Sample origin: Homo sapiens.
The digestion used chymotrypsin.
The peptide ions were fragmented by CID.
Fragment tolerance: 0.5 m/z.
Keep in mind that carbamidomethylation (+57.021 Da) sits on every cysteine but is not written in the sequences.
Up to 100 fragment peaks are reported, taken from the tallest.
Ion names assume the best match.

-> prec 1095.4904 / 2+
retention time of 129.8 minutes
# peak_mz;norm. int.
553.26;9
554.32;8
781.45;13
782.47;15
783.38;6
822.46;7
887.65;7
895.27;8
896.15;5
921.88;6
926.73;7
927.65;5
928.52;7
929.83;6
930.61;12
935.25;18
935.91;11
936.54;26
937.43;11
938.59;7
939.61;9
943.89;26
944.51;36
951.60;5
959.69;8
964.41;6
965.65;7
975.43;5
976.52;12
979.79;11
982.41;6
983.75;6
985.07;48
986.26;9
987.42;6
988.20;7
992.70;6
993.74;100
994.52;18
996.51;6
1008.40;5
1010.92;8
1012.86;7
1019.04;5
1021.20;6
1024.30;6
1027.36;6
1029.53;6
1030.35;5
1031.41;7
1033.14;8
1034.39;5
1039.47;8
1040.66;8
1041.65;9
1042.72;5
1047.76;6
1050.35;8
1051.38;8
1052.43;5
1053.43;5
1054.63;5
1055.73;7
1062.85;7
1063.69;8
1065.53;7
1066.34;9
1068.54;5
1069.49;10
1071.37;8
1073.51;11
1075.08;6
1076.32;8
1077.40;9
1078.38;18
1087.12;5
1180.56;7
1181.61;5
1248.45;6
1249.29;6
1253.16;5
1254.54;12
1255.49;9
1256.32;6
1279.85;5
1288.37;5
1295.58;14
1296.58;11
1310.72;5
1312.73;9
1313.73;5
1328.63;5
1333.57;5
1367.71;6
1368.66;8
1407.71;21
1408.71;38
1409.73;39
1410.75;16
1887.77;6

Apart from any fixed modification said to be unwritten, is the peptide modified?
No modifications to list.

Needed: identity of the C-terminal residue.
Tryptophan, i.e. W.

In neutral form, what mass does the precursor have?
Subtract 1.00728 from the m/z and multiply the result by 2: 2188.966 Da.

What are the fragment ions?
822.46 → b7
895.27 → y7
896.15 → y7 13C
936.54 → b8
937.43 → b8 13C
943.89 → b16²⁺
993.74 → b17²⁺
1180.56 → b10
1181.61 → b10 13C
1254.54 → y10
1255.49 → y10 13C
1295.58 → b11
1296.58 → b11 13C
1368.66 → y11

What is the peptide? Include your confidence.
1. SHLQINENPFDCTCGIVW 0.99

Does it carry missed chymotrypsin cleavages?
2, on the C-terminal side of L3 and F10.